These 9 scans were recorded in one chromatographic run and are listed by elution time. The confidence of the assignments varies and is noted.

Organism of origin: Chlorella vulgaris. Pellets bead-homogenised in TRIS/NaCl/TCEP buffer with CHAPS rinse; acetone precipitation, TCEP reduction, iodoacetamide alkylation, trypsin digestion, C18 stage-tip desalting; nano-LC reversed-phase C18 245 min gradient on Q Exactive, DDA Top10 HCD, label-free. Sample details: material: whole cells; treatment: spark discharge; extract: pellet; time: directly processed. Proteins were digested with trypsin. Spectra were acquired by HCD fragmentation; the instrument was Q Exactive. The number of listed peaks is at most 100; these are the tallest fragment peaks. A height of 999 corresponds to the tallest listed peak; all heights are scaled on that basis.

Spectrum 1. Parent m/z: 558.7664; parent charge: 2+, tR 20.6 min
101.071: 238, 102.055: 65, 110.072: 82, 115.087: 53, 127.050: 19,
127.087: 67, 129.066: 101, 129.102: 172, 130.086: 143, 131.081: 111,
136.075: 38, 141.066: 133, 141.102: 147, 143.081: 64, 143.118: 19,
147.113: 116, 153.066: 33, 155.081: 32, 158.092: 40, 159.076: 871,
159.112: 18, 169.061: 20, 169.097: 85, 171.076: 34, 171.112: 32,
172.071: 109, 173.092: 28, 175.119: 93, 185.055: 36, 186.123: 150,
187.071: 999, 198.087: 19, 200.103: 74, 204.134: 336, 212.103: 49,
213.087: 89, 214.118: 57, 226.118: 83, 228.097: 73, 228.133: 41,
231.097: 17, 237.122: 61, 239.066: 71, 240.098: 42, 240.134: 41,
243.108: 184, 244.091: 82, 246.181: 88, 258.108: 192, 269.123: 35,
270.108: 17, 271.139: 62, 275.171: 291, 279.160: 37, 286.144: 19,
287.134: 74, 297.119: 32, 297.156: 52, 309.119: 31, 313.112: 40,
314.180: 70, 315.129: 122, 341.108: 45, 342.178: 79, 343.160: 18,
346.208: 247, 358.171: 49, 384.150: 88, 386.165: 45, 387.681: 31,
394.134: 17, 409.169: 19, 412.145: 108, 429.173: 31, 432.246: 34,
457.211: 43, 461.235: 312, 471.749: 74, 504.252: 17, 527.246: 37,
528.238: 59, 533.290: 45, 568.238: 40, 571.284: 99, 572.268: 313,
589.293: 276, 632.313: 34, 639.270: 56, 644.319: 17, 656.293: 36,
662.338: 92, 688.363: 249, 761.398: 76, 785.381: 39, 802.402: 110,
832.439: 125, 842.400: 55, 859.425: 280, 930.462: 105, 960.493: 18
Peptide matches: no confident match
Observed mass: 1115.518 Da

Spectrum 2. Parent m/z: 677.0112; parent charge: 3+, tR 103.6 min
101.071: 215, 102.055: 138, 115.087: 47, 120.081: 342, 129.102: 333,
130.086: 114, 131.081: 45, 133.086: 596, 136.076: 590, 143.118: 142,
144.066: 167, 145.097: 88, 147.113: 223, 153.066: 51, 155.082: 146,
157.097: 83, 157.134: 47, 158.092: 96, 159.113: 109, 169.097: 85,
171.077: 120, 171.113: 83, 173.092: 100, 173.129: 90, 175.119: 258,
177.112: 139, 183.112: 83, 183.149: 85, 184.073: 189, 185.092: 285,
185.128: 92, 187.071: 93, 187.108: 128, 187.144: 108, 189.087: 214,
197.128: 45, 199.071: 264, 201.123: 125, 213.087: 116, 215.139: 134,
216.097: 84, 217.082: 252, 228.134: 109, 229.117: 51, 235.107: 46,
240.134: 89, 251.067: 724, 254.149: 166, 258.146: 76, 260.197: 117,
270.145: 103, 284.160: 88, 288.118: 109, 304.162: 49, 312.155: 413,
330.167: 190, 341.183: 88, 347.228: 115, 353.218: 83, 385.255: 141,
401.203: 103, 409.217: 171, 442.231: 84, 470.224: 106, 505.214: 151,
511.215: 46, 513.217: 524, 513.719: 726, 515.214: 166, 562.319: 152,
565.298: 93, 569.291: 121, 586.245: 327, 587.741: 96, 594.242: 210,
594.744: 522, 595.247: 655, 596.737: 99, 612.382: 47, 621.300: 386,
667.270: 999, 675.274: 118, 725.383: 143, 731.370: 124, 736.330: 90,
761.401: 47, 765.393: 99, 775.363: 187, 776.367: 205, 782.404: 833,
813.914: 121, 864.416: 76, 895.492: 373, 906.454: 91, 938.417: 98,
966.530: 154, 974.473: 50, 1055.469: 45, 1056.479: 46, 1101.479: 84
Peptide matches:
  DTLASVTADSTALGYNTSLK at M+1 (confidence 99%)
Monoisotopic mass: 2027.0059 Da
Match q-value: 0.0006
Protein match: Large ribosomal subunit protein uL6 alpha-beta domain-containing protein (D9Q98_000867, A0A9D4U043)
Observed mass: 2028.012 Da (M+1 peak)
Fragment assignments:
147.113  y1
260.197  y2
347.228  y3
562.319  y5
725.383  y6
782.404  y7
895.492  y8
966.530  y9
217.082  b2
330.167  b3
401.203  b4
129.102  y1-H2O
130.086  y1-NH3
199.071  b2-H2O
312.155  b3-H2O
470.224  b5-H2O
569.291  b6-H2O
189.087  a2
240.134  internal-ASV-H2O
258.146  internal-ASV
288.118  internal-TAD
136.076  imm(Y)

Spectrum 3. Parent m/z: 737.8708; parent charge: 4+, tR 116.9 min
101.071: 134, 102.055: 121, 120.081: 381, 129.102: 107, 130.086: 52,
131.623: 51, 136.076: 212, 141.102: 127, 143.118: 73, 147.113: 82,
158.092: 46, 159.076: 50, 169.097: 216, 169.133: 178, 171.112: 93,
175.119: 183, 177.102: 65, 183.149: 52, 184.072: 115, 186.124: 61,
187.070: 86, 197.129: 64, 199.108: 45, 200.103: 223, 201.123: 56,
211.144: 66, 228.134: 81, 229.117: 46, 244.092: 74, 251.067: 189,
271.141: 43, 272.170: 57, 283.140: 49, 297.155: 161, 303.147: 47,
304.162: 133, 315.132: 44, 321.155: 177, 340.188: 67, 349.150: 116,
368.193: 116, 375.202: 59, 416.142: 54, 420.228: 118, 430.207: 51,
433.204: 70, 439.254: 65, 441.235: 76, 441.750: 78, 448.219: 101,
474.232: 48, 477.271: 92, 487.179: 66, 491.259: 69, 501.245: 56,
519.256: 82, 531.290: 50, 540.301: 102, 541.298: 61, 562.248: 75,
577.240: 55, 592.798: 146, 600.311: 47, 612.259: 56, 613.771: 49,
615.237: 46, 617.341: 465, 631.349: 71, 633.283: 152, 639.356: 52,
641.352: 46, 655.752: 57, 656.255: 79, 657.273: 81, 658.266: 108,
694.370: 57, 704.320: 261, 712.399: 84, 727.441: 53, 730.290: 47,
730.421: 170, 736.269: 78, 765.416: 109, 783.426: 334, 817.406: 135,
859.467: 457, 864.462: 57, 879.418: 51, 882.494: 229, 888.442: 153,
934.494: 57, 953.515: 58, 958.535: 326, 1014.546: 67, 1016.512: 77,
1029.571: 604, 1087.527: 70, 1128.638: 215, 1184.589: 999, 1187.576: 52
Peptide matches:
  TPLEVTAAVAQADGENPVPAQALAAEEER at M+1 (confidence 90%)
  TPLEVTAAVAQADGEN[Deamidated]PVPAQALAAEEER (confidence 5%)
Deamidation and a 13C precursor both add about 1 Da.
Monoisotopic mass: 2946.4571 Da
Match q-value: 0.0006
Protein match: Uncharacterized protein (D9Q98_007998, A0A9D4YTV4)
Observed mass: 2947.454 Da (M+1 peak)
Fragment assignments (top candidate):
175.119  y1
304.162  y2
433.204  y3
562.248  y4
633.283  y5
704.320  y6
817.406  y7
888.442  y8
1184.589  y11
592.798  y11(2+)
199.108  b2
441.235  b4
540.301  b5
641.352  b6
783.426  b8
882.494  b9
158.092  y1-NH3
765.416  b8-H2O
171.112  a2
244.092  internal-ADG
271.141  internal-AQA
297.155  internal-PAQ
315.132  internal-QAD
340.188  internal-PLE
368.193  internal-PAQA
416.142  internal-DGEN
439.254  internal-PLEV
101.071  imm(Q)
102.055  imm(E)

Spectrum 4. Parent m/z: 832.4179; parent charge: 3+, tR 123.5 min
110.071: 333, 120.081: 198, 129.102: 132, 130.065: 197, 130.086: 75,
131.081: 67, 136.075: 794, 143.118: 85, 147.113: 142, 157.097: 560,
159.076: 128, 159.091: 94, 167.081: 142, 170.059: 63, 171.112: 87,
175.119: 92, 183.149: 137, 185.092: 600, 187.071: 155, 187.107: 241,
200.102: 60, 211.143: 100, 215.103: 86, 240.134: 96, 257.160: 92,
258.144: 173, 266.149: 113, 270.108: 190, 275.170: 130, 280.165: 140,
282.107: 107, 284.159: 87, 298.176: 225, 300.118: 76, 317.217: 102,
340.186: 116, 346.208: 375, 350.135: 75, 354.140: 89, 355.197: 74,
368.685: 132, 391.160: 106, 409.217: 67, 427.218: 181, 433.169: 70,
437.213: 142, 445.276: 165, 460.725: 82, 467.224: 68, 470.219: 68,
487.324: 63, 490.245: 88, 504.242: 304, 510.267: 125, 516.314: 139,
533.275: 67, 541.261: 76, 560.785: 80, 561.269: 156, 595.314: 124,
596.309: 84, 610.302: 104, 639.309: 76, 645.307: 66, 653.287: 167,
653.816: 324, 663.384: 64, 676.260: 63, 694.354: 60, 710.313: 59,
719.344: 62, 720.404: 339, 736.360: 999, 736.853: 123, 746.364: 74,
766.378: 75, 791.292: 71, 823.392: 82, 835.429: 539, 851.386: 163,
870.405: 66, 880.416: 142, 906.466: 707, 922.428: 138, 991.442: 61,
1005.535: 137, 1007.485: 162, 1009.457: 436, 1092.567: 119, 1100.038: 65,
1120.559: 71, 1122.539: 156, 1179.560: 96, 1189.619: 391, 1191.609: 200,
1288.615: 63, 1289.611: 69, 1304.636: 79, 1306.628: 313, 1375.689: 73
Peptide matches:
  SPLENLSEHLADPSVAN[Deamidated]GFAVAQK (confidence 99%)
Monoisotopic mass: 2494.2340 Da
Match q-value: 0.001
Protein match: Chlorophyll a-b binding protein, chloroplastic (D9Q98_002614, A0A9D4YZI8)
Observed mass: 2494.232 Da
Fragment assignments:
147.113  y1
275.170  y2
346.208  y3
445.276  y4
516.314  y5
663.384  y6
720.404  y7
835.429  y8
906.466  y9
1005.535  y10
1092.567  y11
1189.619  y12
595.314  y12(2+)
1304.636  y13
1375.689  y14
185.092  b2
298.176  b3
427.218  b4
541.261  b5
1007.485  b9
504.242  b9(2+)
1120.559  b10
560.785  b10(2+)
1191.609  b11
596.309  b11(2+)
1306.628  b12
653.816  b12(2+)
129.102  y1-H2O
130.086  y1-NH3
257.160  y2-H2O
258.144  y2-NH3
167.081  b2-H2O
280.165  b3-H2O
1288.615  b12-H2O
645.307  b12-NH3(2+)
736.853  b14-H2O(2+)
157.097  a2
143.118  internal-VA-CO
159.076  internal-AD-CO
171.112  internal-VA
183.149  internal-PL-CO
187.071  internal-AD
187.107  internal-SV
200.102  internal-AQ
211.143  internal-PL
266.149  internal-PSV-H2O
282.107  internal-DPS-H2O
284.159  internal-PSV
300.118  internal-DPS
340.186  internal-PLE
354.140  internal-SEH
355.197  internal-PSVA
391.160  internal-AN[Deamidated]GF
437.213  internal-HLAD
467.224  internal-LSEH
110.071  imm(H)
120.081  imm(F)
1289.611  b12-H2O M+1

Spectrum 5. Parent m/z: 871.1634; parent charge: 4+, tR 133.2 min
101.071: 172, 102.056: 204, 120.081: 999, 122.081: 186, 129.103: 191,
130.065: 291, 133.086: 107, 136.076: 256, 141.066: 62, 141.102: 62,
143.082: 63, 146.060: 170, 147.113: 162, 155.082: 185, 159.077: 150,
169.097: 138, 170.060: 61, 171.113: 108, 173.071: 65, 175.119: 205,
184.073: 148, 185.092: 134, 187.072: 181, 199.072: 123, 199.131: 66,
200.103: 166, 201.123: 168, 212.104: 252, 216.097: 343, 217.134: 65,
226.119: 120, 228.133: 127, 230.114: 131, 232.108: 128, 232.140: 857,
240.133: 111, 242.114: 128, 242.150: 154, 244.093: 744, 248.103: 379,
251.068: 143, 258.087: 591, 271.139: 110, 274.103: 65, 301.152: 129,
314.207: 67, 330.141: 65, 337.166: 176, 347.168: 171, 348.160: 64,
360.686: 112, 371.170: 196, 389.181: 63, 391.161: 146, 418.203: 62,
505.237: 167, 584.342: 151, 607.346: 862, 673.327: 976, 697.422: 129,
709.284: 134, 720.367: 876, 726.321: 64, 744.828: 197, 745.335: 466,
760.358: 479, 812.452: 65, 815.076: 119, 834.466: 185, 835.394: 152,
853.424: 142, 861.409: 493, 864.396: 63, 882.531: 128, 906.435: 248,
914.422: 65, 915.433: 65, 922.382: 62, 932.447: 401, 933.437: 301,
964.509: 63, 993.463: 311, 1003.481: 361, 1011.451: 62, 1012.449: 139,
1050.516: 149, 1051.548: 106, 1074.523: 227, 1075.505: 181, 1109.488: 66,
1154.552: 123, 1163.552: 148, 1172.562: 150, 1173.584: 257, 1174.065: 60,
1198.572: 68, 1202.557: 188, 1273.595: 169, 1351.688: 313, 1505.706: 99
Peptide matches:
  LQGTALLDGSDTFGELDSSATQAQAAATSPASAN[Deamidated]GR at M+1 (confidence 30%)
Observed mass: 3480.624 Da (M+1 peak)
Fragment assignments:
175.119  y1
232.140  y2
347.168  y3
418.203  y4
505.237  y5
673.327  y7
337.166  y7(2+)
760.358  y8
861.409  y9
932.447  y10
1003.481  y11
1074.523  y12
1202.557  y13
1273.595  y14
242.150  b2
584.342  b6
697.422  b7
812.452  b8
1172.562  b12
1505.706  b15
330.141  y3-NH3
914.422  y10-H2O
1154.552  b12-H2O
212.104  internal-GTA-H2O
230.114  internal-GTA
244.093  internal-AN[Deamidated]G
271.139  internal-AQA
274.103  internal-SAN[Deamidated]
301.152  internal-ATQ
101.071  imm(Q)
102.056  imm(E)
120.081  imm(F)
915.433  y10-H2O M+1

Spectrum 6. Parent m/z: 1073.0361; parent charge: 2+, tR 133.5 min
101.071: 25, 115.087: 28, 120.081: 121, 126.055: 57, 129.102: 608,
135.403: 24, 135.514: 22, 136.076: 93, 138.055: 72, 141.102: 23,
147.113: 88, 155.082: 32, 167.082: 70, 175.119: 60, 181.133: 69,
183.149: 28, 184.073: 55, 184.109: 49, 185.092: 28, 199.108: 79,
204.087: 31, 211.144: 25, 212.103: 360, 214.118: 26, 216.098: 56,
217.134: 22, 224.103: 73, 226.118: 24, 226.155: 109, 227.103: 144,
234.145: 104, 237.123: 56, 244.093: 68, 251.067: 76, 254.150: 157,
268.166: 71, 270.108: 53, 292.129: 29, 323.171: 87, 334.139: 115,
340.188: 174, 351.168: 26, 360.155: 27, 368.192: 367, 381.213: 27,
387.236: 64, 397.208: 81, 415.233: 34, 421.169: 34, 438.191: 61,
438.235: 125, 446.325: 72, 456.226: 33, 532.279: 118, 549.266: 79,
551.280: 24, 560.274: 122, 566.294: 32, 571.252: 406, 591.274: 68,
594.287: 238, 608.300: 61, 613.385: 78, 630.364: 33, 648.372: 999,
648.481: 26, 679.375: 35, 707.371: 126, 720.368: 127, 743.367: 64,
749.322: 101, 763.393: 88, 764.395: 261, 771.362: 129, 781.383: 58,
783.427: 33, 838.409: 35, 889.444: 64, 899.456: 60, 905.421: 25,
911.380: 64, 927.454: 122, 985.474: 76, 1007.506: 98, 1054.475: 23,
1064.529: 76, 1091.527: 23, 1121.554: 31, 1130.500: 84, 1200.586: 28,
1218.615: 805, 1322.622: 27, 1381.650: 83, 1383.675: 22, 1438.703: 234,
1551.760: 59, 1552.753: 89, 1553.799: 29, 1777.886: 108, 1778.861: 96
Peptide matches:
  [Carbamidomethyl]-VPNPELGYPGGPFDPLGFSK (confidence 75%)
Observed mass: 2144.058 Da
Fragment assignments:
147.113  y1
234.145  y2
381.213  y3
438.235  y4
648.372  y6
763.393  y7
1121.554  y11
1218.615  y12
1438.703  y14
1777.886  y17
889.444  y17(2+)
254.150  b2
368.192  b3
594.287  b5
707.371  b6
764.395  b7
927.454  b8
630.364  y6-H2O
351.168  b3-NH3
129.102  a1
226.155  a2
566.294  a5
679.375  a6
899.456  a8
155.082  internal-PG
183.149  internal-PL-CO
184.109  internal-PN-CO
199.108  internal-PE-CO
211.144  internal-PL
212.103  internal-PN
227.103  internal-PE
268.166  internal-PLG
292.129  internal-GFS
340.188  internal-PEL
360.155  internal-PFD
397.208  internal-PELG
415.233  internal-PLGF
456.226  internal-PGGPF
551.280  internal-PNPEL
560.274  internal-PELGY
571.252  internal-PGGPFD
608.300  internal-PNPELG
120.081  imm(F)
136.076  imm(Y)

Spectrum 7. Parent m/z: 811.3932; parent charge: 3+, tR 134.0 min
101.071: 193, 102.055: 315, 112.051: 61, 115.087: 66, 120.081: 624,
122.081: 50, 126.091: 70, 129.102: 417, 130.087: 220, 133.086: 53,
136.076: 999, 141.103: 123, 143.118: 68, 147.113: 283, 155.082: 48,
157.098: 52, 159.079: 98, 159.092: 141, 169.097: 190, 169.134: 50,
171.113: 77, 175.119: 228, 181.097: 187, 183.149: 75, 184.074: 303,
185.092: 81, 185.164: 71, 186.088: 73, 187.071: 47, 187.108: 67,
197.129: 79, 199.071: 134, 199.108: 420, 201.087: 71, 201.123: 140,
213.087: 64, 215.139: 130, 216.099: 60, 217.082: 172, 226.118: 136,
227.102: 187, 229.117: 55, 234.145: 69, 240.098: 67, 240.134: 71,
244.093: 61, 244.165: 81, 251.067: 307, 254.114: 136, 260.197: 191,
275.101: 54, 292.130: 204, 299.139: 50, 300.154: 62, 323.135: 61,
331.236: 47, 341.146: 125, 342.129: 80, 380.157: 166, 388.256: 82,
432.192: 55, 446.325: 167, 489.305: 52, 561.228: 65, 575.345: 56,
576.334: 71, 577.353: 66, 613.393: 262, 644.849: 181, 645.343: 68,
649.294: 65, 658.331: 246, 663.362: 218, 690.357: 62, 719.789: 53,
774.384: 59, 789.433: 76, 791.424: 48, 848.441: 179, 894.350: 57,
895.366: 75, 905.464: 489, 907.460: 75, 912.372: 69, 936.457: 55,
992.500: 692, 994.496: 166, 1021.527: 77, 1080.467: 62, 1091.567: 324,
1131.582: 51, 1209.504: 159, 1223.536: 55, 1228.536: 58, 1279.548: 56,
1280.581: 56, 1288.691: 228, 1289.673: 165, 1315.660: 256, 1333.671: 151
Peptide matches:
  EAGTGYFDAVSEIVSGGQSSTGALK at M+1 (confidence 99%)
Monoisotopic mass: 2430.1551 Da
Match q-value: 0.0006
Protein match: isocitrate lyase (D9Q98_005380, A0A9D4TLZ2)
Observed mass: 2431.158 Da (M+1 peak)
Fragment assignments:
147.113  y1
260.197  y2
331.236  y3
388.256  y4
489.305  y5
576.334  y6
663.362  y7
791.424  y8
848.441  y9
905.464  y10
992.500  y11
1091.567  y12
1333.671  y14
201.087  b2
912.372  b9
129.102  y1-H2O
130.087  y1-NH3
774.384  y8-NH3
1315.660  y14-H2O
240.098  b3-H2O
341.146  b4-H2O
561.228  b6-H2O
894.350  b9-H2O
1080.467  b11-H2O
1209.504  b12-H2O
102.055  a1
143.118  internal-AV-CO
169.097  internal-VS-H2O
171.113  internal-AV
186.088  internal-GQ
187.071  internal-DA
187.108  internal-VS
199.071  internal-SE-H2O
216.099  internal-QS
217.082  internal-SE
101.071  imm(Q)
120.081  imm(F)
136.076  imm(Y)

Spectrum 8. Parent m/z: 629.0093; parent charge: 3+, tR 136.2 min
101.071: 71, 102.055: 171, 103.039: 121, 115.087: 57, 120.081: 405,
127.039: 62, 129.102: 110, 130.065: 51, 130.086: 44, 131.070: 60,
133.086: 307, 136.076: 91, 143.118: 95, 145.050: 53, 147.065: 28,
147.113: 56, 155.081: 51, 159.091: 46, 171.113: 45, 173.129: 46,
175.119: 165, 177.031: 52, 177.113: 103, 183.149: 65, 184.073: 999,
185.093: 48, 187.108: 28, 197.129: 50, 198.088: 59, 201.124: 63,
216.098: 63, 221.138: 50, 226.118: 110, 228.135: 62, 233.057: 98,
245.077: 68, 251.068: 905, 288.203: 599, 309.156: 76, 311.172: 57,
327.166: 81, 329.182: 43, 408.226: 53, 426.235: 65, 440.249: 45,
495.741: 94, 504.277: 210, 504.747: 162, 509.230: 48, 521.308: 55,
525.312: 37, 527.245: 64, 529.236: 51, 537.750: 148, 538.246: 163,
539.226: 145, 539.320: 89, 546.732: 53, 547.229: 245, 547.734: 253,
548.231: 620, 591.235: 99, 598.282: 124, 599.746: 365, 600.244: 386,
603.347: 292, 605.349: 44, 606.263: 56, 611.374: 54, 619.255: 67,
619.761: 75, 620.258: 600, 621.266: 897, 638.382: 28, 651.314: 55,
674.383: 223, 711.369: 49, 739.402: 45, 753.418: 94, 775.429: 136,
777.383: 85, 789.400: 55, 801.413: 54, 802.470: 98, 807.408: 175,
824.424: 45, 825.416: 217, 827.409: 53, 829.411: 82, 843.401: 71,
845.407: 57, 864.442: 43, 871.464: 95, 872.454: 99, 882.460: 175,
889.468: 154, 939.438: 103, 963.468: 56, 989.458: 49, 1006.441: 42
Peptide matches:
  LPQTVVDEINTAVTDLR at M+1 (confidence 99%)
Monoisotopic mass: 1883.0000 Da
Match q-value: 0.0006
Protein match: Uncharacterized protein (D9Q98_008213, A0A9D4TG76)
Observed mass: 1884.006 Da (M+1 peak)
Fragment assignments:
175.119  y1
288.203  y2
504.277  y4
603.347  y5
674.383  y6
775.429  y7
889.468  y8
440.249  b4
539.320  b5
638.382  b6
753.418  b7
882.460  b8
329.182  y6-NH3(2+)
871.464  y8-H2O
872.454  y8-NH3
521.308  b5-H2O
864.442  b8-H2O
183.149  a2
101.071  imm(Q)
102.055  imm(E)

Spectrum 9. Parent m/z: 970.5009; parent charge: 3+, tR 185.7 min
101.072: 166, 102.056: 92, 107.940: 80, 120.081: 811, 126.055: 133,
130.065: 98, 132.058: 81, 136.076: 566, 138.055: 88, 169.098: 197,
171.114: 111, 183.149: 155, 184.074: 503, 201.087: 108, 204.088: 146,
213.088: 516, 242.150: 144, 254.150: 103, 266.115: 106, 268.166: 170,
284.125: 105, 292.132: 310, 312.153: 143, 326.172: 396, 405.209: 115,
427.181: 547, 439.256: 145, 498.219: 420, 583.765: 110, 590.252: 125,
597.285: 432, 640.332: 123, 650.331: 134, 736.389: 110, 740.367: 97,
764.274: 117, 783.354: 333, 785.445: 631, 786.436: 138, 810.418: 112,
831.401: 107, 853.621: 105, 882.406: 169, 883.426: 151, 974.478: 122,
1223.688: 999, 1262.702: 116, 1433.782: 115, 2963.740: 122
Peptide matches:
  [Delta:H(2)C(2)]-EGVDAVEGVEATIYQVPDILPAEVLEK (confidence 40%)
Observed mass: 2908.481 Da
Fragment assignments:
785.445  y7
1223.688  y11
213.088  b2
312.153  b3
427.181  b4
498.219  b5
597.285  b6
783.354  b8
882.406  b9
1433.782  y13-NH3
169.098  internal-PA
171.114  internal-AV
201.087  internal-EA
292.132  internal-YQ
326.172  internal-PDI
439.256  internal-PDIL
101.072  imm(Q)
102.056  imm(E)
136.076  imm(Y)